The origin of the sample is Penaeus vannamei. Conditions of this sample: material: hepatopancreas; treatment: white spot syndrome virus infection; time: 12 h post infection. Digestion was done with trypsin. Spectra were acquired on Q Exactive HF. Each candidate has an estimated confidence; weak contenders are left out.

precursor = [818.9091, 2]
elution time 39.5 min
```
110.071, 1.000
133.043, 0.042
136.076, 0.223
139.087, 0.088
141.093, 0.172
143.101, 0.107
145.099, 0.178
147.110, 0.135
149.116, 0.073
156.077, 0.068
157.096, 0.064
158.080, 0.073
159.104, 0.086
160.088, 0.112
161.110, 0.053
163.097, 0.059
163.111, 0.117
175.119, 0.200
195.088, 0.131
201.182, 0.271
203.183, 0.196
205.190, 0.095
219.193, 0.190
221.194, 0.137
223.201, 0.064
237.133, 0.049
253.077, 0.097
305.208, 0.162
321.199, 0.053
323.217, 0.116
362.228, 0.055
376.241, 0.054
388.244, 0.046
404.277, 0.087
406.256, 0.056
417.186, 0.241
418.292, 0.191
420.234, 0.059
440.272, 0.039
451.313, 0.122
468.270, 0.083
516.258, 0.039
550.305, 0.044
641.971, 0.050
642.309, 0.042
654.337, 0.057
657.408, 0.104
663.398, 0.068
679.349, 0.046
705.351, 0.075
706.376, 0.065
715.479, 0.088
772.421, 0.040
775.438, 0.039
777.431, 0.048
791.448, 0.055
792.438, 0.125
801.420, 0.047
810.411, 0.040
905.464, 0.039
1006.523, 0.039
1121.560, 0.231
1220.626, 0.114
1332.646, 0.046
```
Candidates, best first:
- (+304.21)-TSGLEVDDVHGGF [0.99]
PTMs: an iTRAQ 8-plex tag on the N-terminus | Molecular formula: C64[13C]7H109N18[15N]O25 | Calculated monoisotopic mass: 1635.8047 Da | Precursor error: -0.7 ppm | Precursor neutral mass: 1635.804 Da | Specificity: one end was not made by the enzyme | Order not shown by the fragments: S2-G3, V6-D7, G11-F13
Fragment ions:
y4	417.19
y5	516.26
b1	406.26
b3	550.31
b4	663.40
b5	792.44
b7	1006.52
b8	1121.56
b9	1220.63
b10^2	679.35
prec-NH3^2	810.41
H immonium	110.07